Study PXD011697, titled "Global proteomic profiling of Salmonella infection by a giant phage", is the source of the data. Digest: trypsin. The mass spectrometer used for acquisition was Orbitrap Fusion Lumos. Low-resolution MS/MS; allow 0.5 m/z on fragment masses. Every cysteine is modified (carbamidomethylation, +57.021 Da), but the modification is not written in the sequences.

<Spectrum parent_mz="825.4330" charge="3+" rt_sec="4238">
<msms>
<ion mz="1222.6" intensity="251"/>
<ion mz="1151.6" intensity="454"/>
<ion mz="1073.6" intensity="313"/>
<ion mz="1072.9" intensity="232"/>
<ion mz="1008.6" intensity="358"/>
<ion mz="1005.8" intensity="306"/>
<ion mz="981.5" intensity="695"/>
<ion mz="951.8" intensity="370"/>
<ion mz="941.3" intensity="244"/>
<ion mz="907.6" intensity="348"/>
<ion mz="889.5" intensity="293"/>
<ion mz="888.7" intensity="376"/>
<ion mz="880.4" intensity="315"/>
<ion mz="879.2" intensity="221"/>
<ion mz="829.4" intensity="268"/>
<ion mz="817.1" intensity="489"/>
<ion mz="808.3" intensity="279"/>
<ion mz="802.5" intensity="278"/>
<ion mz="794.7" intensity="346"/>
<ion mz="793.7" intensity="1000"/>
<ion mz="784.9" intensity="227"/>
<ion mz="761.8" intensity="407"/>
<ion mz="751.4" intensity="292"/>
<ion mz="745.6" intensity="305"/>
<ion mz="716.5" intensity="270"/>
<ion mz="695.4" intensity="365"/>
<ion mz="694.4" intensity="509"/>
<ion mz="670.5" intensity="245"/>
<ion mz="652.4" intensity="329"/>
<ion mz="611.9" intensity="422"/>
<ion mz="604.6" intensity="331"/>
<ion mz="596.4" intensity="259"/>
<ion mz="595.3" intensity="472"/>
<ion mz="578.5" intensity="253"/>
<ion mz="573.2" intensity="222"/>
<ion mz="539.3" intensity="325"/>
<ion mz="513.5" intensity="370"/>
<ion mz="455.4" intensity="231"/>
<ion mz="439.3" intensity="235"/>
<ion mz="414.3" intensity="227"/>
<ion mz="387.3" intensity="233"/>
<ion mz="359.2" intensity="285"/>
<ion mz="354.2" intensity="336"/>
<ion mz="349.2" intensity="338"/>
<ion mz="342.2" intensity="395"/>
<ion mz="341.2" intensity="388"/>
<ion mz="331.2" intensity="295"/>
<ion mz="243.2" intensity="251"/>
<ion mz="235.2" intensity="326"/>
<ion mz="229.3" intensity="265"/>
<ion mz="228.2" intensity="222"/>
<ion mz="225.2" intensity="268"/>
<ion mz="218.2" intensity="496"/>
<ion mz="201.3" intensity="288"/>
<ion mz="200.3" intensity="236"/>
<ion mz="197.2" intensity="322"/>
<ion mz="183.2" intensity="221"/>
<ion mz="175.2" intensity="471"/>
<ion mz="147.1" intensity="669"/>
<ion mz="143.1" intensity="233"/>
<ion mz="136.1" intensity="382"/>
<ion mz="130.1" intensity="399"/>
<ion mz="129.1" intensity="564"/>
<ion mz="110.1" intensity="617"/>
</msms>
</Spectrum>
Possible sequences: {"AAVSHEVVQSQALEHSVELELAK": 0.99}
Molecular formula: C107H176N30O37; Mass error: -1.7 ppm; Share of listed intensity explained: 30%; Precursor neutral mass: 2473.277 Da
Explained peaks:
* 110.1 = imm. H
* 129.1 = y1-H2O
* 143.1 = b2
* 147.1 = y1
* 218.2 = y2
* 331.2 = y3
* 513.5 = y9²⁺
* 595.3 = b6
* 604.6 = b12²⁺
* 694.4 = b7
* 716.5 = b14-H2O²⁺ or y19³⁺
* 784.9 = b15-H2O²⁺
* 888.7 = y8
* 951.8 = b18²⁺
* 1008.6 = b10
* 1072.9 = b20²⁺
* 1073.6 = y19²⁺